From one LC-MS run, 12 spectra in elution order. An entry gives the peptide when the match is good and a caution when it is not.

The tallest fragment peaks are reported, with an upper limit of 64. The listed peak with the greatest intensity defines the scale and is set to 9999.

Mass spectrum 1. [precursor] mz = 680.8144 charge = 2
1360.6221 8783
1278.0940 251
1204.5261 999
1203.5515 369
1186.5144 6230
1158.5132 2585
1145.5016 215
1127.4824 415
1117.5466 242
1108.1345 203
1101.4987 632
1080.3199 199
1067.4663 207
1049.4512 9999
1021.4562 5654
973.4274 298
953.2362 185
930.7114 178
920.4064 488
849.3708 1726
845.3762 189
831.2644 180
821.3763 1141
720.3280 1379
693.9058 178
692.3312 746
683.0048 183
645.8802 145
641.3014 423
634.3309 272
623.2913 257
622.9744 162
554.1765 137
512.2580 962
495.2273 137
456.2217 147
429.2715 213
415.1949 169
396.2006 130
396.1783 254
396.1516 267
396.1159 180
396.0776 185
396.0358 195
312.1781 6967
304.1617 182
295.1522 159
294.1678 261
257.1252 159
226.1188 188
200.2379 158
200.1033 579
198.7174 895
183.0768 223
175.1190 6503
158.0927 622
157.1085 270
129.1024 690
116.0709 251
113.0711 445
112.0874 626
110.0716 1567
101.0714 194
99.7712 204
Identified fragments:
101.0714 immonium Q
110.0716 immonium H
112.0874 immonium R-NH3
157.1085 y1-H2O
158.0927 y1-NH3
175.1190 y1
183.0768 b2-NH3
200.1033 b2
257.1252 internal QQ
294.1678 y2-H2O
295.1522 y2-NH3
312.1781 y2
456.2217 b4
495.2273 y4-NH3
512.2580 y4
623.2913 y5-H2O
641.3014 y5
692.3312 a6
720.3280 b6
821.3763 a7
849.3708 b7
920.4064 b8
1021.4562 a9
1049.4512 b9
1158.5132 a10
1186.5144 b10
1360.6221 prec
Best candidate: AQQQIEEAEHR, carrying a sodium ion in place of a proton (+21.982 Da) at an undetermined site - 90%

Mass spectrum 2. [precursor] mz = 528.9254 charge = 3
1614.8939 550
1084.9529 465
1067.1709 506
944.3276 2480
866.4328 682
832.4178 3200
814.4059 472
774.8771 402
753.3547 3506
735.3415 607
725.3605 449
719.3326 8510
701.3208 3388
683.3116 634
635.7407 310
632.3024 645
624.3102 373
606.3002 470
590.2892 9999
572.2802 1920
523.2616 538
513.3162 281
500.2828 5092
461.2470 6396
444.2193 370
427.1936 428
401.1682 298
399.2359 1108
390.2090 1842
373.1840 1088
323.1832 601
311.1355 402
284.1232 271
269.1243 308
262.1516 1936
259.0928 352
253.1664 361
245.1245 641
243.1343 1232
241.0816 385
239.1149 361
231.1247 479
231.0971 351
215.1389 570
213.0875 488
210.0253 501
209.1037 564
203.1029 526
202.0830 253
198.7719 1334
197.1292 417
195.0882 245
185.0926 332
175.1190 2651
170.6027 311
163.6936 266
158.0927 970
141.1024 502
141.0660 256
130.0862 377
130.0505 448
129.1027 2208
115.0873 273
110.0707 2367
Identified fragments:
110.0707 immonium H
158.0927 y1-NH3
175.1190 y1
203.1029 internal ET-CO
213.0875 internal ET-H2O
215.1389 internal EL-CO
231.0971 internal ET
231.1247 y4²⁺
241.0816 internal EE-H2O
243.1343 internal EL
245.1245 y2-NH3
259.0928 internal EE
262.1516 y2
323.1832 b2
373.1840 y3-NH3
390.2090 y3
444.2193 y4-NH3
461.2470 y4
523.2616 b4
572.2802 y5-H2O
590.2892 y5
606.3002 b5-H2O
624.3102 b5
701.3208 y6-H2O
719.3326 y6
725.3605 a6
735.3415 b6-H2O
753.3547 b6
814.4059 y7-H2O
832.4178 y7
866.4328 b7
Best candidate: KH[Carbamidomethyl]AETELEEAQSR - 45%; else [Carbamidomethyl]-KHAETELEEAQSR - 25%

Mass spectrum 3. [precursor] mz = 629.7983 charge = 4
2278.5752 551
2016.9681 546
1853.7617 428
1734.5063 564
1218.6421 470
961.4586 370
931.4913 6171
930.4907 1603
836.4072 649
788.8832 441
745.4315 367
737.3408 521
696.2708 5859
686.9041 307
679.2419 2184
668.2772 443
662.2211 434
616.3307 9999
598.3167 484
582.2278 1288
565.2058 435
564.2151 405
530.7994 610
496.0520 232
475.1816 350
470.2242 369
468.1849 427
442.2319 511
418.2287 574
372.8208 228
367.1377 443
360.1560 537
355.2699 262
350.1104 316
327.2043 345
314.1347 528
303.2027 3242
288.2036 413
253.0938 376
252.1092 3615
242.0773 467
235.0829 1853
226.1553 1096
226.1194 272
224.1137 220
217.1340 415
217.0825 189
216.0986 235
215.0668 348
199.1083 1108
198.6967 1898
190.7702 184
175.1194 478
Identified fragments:
199.1083 internal PT
216.0986 internal TN
217.0825 internal DT
224.1137 a2
226.1553 internal KP
235.0829 b2-NH3
252.1092 b2
253.0938 internal HD
303.2027 y3
314.1347 internal PTN[Deamidated]
327.2043 internal TKP
350.1104 b3-NH3
360.1560 internal PFD
367.1377 b3
418.2287 y4
442.2319 internal KPTN[Deamidated]
468.1849 b4
470.2242 internal PTN[Deamidated]GV
475.1816 internal PFDD
564.2151 b5-H2O
565.2058 b5-NH3
582.2278 b5
598.3167 y6-H2O
616.3307 y6
668.2772 a6
679.2419 b6-NH3
696.2708 b6
1218.6421 y12
Best candidate: NHDTNNPFDDKASTNTKPTN[Deamidated]GVK - 90%
Organism: Schistosoma mansoni
Residues whose order the peaks leave open: N1-H2, P7-K11, A12-K17, P18-T19, G21-K23

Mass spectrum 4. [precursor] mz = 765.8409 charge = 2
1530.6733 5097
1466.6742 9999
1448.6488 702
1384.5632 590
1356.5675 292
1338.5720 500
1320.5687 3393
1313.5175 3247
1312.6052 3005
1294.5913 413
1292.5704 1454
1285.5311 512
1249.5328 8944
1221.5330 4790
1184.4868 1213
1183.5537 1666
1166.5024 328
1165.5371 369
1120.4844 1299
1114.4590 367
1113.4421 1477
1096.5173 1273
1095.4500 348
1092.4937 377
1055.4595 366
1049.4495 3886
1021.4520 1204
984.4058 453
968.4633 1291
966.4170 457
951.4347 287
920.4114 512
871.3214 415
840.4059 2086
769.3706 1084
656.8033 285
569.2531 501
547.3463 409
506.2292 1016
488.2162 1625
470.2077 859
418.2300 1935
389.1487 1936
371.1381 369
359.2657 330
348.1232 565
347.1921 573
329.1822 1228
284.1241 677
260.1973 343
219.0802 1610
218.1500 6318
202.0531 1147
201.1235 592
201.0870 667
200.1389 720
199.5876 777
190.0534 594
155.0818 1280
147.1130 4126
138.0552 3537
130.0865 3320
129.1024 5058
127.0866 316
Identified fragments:
129.1024 y1-H2O
130.0865 y1-NH3
147.1130 y1
155.0818 b2-CH4SO
200.1389 y2-H2O
201.1235 y2-NH3
218.1500 y2
219.0802 b2
284.1241 b3-CH4SO
329.1822 y3-H2O
347.1921 y3
348.1232 b3
418.2300 y4
569.2531 y5
656.8033 y12²⁺
769.3706 y7
840.4059 y8
951.4347 y9-NH3
968.4633 y9
1049.4495 b10-CH4SO
1095.4500 b10-H2O
1096.5173 y10
1113.4421 b10
1120.4844 b11-CH4SO
1165.5371 y11-H2O
1183.5537 y11
1184.4868 b11
1249.5328 b12-CH4SO
1285.5311 a12
1294.5913 y12-H2O
1312.6052 y12
1313.5175 b12
1320.5687 b13-CH4SO
1356.5675 a13
1384.5632 b13
1530.6733 prec
Best candidate: AM[Oxidation]ESQQASLEAEAK plus a sodium ion in place of a proton (+21.982 Da), site not determined - 90%

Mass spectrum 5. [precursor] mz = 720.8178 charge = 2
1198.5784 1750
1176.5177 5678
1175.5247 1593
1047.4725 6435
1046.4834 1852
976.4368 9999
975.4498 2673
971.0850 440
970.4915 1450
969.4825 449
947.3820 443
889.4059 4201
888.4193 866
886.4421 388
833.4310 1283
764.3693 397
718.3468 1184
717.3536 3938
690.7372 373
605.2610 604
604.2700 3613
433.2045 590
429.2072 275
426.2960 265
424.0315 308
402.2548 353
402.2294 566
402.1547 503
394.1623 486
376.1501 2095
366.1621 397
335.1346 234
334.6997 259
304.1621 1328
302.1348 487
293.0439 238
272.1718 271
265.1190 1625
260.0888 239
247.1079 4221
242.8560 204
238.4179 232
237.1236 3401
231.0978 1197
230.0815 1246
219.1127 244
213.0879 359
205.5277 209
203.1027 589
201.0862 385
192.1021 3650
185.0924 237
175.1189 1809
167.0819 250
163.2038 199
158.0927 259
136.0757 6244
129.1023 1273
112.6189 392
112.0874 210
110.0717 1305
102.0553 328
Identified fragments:
102.0553 immonium E
112.0874 immonium R-NH3
136.0757 immonium Y
158.0927 y1-NH3
175.1189 y1
201.0862 internal EA
203.1027 internal TE-CO
213.0879 internal TE-H2O
231.0978 internal TE
237.1236 a2
247.1079 b2-H2O
260.0888 internal SGN[Deamidated]
265.1190 b2
302.1348 internal TEA
304.1621 y2
376.1501 b3-H2O
394.1623 b3
433.2045 y3
604.2700 y5
717.3536 y6
889.4059 y8
976.4368 y9
1047.4725 y10
1176.5177 y11
Best candidate: YTEASGN[Deamidated]LGNEER - 98%
Residues whose order the peaks leave open: Y1-T2, G6-N7, G9-N10

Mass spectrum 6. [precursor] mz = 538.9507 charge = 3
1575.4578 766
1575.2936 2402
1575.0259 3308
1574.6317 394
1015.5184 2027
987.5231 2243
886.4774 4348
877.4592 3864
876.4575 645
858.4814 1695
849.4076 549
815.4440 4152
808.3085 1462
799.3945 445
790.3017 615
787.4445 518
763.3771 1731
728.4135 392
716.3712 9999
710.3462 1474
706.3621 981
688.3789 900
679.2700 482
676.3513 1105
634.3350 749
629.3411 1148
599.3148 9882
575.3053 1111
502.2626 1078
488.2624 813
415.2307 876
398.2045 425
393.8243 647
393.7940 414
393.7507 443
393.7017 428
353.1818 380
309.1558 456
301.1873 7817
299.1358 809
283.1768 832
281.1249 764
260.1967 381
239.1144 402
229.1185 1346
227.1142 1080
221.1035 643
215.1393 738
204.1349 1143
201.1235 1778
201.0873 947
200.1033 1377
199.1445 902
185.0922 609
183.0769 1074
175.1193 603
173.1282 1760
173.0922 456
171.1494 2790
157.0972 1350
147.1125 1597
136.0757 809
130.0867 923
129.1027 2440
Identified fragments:
129.1027 y1-H2O
130.0867 y1-NH3
147.1125 y1
157.0972 a2
173.0922 internal AE-CO
183.0769 internal AE-H2O
185.0922 b2
201.0873 internal AE
201.1235 internal VE-CO
204.1349 y2
229.1185 internal VE
281.1249 internal PSN-H2O
283.1768 y3-H2O
299.1358 internal PSN
301.1873 y3
398.2045 y4-NH3
415.2307 y4
488.2624 b4
502.2626 y5
599.3148 y6
629.3411 internal PFRVE
688.3789 a6
710.3462 y7-H2O
716.3712 b6
728.4135 internal PFRVEV
787.4445 a7
799.3945 y8
815.4440 b7
858.4814 a8
886.4774 b8
987.5231 a9
1015.5184 b9
Best candidate: SPFRVEVAEPSNPGK picked at isotope +1 - 99%
Residues whose order the peaks leave open: S1-P2, F3-R4, V5-E6

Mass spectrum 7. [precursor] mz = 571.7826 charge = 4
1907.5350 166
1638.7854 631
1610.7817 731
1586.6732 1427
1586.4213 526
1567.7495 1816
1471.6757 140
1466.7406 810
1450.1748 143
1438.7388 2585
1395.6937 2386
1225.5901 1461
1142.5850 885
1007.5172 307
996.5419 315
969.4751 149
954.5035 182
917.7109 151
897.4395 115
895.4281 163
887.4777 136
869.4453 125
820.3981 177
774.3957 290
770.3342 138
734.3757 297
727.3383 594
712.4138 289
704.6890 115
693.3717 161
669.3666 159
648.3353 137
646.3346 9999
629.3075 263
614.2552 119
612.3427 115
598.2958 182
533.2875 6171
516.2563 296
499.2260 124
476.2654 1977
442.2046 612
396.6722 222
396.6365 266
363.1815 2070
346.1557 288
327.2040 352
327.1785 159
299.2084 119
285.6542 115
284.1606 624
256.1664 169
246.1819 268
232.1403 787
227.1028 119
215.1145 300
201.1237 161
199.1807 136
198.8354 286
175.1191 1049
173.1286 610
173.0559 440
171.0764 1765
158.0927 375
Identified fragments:
158.0927 y1-NH3
171.0764 internal P[Oxidation]G
173.0559 b2
175.1191 y1
215.1145 y2-NH3
232.1403 y2
284.1606 internal P[Oxidation]GL
327.1785 internal P[Oxidation]GR
346.1557 y3-NH3
363.1815 y3
442.2046 internal DP[Oxidation]GR
476.2654 y4
499.2260 b5
516.2563 y5-NH3
533.2875 y5
598.2958 internal P[Oxidation]GRDGV
614.2552 b6
629.3075 y6-NH3
646.3346 y6
693.3717 y14²⁺
704.6890 y21³⁺
774.3957 y8
887.4777 y9
1225.5901 b12
1567.7495 b16
1610.7817 a17
1638.7854 b17
Best candidate: GDP[Oxidation]GRDGVEGIRGDIGAP[Oxidation]GLMGR - 70%

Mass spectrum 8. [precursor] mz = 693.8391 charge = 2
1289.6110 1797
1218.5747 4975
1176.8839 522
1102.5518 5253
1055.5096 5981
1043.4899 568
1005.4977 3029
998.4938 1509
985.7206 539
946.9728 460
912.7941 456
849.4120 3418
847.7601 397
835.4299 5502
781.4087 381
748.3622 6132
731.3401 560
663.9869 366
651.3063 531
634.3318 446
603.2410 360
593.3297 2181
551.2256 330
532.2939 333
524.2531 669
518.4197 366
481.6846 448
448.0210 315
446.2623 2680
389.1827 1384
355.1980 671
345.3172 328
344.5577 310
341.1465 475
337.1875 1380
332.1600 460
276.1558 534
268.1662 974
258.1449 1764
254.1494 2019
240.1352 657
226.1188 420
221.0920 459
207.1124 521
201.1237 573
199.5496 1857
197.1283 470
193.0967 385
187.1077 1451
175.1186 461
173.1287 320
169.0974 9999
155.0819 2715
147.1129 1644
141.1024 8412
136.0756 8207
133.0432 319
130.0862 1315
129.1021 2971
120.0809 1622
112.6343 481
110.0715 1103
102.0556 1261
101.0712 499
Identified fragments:
101.0712 immonium Q
102.0556 immonium E
120.0809 immonium F
129.1021 y1-H2O
130.0862 y1-NH3
136.0756 immonium Y
141.1024 a2
147.1129 y1
169.0974 b2
193.0967 internal YG-CO
221.0920 internal YG
258.1449 y2-H2O
276.1558 y2
332.1600 b3
389.1827 b4
446.2623 y4
593.3297 y5
835.4299 y8
998.4938 y9
1055.5096 y10
1218.5747 y11
1289.6110 y12
Best candidate: PAYGYGGQFGIEK - 99%
Organism: Schistosoma mansoni
Residues whose order the peaks leave open: G6-Q8, G10-I11

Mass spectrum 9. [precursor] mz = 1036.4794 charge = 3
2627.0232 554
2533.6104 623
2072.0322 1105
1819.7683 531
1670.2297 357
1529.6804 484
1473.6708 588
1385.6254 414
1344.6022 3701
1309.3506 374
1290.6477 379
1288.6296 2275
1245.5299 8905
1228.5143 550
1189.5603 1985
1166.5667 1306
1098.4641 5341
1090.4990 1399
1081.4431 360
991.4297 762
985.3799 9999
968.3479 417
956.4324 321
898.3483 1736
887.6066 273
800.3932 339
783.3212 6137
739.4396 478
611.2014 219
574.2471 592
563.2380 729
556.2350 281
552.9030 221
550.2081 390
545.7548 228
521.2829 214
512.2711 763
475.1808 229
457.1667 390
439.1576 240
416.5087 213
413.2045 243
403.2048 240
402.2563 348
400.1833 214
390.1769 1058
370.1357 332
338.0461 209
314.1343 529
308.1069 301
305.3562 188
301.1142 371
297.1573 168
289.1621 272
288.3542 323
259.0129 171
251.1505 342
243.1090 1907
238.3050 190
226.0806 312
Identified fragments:
226.0806 b2-NH3
243.1090 b2
289.1621 y2
308.1069 internal FC[Carbamidomethyl]
314.1343 internal PTD
390.1769 b3
403.2048 y3
413.2045 internal PTDV
512.2711 internal PTDVV
545.7548 b9²⁺
550.2081 b4
563.2380 y4
783.3212 y6
898.3483 y7
968.3479 y8-NH3
985.3799 y8
991.4297 b8
1081.4431 y9-NH3
1090.4990 b9
1098.4641 y9
1189.5603 b10
1228.5143 y10-NH3
1245.5299 y10
1288.6296 b11
1344.6022 y11
1529.6804 y13
Best candidate: NQFC[Carbamidomethyl]KPTDVVVSSNGQVFISDGYC[Carbamidomethyl]NNR picked at isotope +2 - 85%; else NQFC[Carbamidomethyl]KPTDVVVSSN[Deamidated]GQVFISDGYC[Carbamidomethyl]NNR picked at isotope +1 - 15%
Organism: Schistosoma mansoni
Residues whose order the peaks leave open: N1-Q2, K5-D8, S12-N14, G15-Q16, G22-Y23, N26-R27

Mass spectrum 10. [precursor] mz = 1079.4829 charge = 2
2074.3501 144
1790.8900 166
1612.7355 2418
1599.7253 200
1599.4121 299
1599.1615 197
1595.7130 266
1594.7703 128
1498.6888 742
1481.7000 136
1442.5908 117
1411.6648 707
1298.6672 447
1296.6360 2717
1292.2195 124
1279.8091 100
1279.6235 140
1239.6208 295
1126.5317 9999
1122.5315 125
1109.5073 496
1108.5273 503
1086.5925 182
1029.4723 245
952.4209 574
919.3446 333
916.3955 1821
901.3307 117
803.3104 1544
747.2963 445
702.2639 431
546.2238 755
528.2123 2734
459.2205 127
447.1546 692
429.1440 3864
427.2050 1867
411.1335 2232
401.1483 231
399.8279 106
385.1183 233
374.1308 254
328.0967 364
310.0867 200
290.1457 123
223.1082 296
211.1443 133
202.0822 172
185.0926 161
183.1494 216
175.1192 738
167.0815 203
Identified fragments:
175.1192 y1
183.1494 internal LP-CO
202.0822 internal NS
211.1443 internal LP
290.1457 y2
328.0967 b3-H2O
374.1308 internal NSDG
427.2050 y3
429.1440 b4-H2O
447.1546 b4
528.2123 b5-H2O
546.2238 b5
702.2639 y5
747.2963 b7
803.3104 y6
901.3307 b9-H2O
916.3955 y7
919.3446 b9
1029.4723 y8
1108.5273 y9-H2O
1109.5073 y9-NH3
1126.5317 y9
1239.6208 y10
1296.6360 y11
1411.6648 y12
1498.6888 y13
1595.7130 y14-NH3
1612.7355 y14
Best candidate: C[Pyro-carbamidomethyl]TTTVNSDGLPILTC[Carbamidomethyl]DHDR - 70%

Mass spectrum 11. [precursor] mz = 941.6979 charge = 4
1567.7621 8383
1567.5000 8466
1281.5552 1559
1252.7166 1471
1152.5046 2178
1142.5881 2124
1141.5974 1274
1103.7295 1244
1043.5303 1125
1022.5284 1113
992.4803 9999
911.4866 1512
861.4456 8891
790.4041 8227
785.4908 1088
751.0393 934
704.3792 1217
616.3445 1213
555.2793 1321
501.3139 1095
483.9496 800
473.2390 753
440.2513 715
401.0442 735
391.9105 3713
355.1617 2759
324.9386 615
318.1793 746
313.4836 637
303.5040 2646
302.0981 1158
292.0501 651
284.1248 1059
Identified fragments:
284.1248 internal PGE
355.1617 internal PGEA
501.3139 y4
555.2793 b6
616.3445 y5
790.4041 y7
861.4456 y8
992.4803 y9
1152.5046 y10
1281.5552 y11
Best candidate: LSPGEAIFLEPNLPHAYLSGDC[Carbamidomethyl]VEC[Carbamidomethyl]MASSDNVIR picked at isotope +2 - 55%

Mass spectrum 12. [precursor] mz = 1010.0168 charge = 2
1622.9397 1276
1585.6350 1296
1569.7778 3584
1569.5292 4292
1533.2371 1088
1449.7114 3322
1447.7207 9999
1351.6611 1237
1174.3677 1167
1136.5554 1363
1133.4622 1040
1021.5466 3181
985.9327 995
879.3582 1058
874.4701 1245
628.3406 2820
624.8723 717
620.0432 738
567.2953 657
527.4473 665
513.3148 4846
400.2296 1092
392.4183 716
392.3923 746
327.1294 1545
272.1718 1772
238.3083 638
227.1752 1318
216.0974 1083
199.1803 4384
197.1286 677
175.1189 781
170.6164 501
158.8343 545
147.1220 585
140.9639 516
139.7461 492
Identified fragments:
175.1189 y1
197.1286 internal PV
199.1803 a2
216.0974 internal NT
227.1752 b2
272.1718 y2
400.2296 y3
513.3148 y4
628.3406 y5
874.4701 y7
1021.5466 y8
1447.7207 y12
Best candidate: LIENTPVDDFFVDIQPR picked at isotope +1 - 98%
Residues whose order the peaks leave open: E3-T5, P6-D9, F11-V12

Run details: Organism(s): Schistosoma mansoni. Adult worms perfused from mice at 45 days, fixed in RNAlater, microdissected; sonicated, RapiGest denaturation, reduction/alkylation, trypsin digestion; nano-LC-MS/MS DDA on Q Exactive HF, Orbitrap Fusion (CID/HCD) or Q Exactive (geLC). Experimental condition: material: esophageal fragment; time: adult, 45 days after mouse infection. For digestion, trypsin was used.